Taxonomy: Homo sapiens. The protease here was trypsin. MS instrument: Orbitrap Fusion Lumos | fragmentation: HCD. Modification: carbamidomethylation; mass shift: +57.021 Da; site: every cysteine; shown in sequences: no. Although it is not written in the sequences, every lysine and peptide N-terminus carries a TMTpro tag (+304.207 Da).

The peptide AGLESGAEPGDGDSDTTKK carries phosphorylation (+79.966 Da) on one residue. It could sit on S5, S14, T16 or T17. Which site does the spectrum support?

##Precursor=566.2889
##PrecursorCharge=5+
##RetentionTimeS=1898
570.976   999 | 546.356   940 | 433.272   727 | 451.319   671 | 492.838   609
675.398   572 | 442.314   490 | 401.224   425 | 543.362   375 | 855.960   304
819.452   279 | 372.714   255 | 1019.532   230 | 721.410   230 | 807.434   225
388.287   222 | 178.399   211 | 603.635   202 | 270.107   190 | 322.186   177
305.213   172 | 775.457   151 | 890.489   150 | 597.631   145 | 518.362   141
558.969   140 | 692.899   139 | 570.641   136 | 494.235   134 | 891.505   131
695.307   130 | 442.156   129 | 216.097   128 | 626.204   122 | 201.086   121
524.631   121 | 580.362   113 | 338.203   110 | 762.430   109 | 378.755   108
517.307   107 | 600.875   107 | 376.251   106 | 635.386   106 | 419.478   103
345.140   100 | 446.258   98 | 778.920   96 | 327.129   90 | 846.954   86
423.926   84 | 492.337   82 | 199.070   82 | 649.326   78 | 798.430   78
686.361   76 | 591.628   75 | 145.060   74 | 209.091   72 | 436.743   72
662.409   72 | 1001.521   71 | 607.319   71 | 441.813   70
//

There is a fit between y4++ at 543.362 and y5++ at 600.875 and S14, and none between y4++ at 543.362 and y5++ at 600.875 and T16. The signal assigned to y3++ at 492.838, y4++ at 543.362 and y5++ at 600.875 is compatible with S14 and not with T17. Placement on S14 fits y11+++ at 603.635, b6 at 819.452 and b8 at 1019.532; placement on S5 does not. The site is S14, and the peptide is written AGLESGAEPGDGDS(+79.97)DTTKK.

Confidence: confident, 99%
Assigned peaks: y1 (451.319) | y2++ (442.314) | y3++ (492.838) | y4++ (543.362) | y5++ (600.875) | y11+++ (603.635) | b1 (376.251) | b2 (433.272) | b3 (546.356) | b4 (675.398) | b5 (762.430) | b6 (819.452) | b7 (890.489) | b8 (1019.532) | y6-H3PO4++ (635.386) | y7-H3PO4++ (692.899) | y8-H3PO4++ (721.410) | y9-H3PO4++ (778.920) | y10-H3PO4++ (807.434) | y11-H3PO4++ (855.960) | b8-H2O (1001.521) | a3 (518.362) | internal SG (145.060) | internal AE (201.086) | internal SGA (216.097) | internal PGD (270.107) | internal PGDG (327.129) | internal ESGA (345.140) | internal PGDGD (442.156) | whole tag (305.213)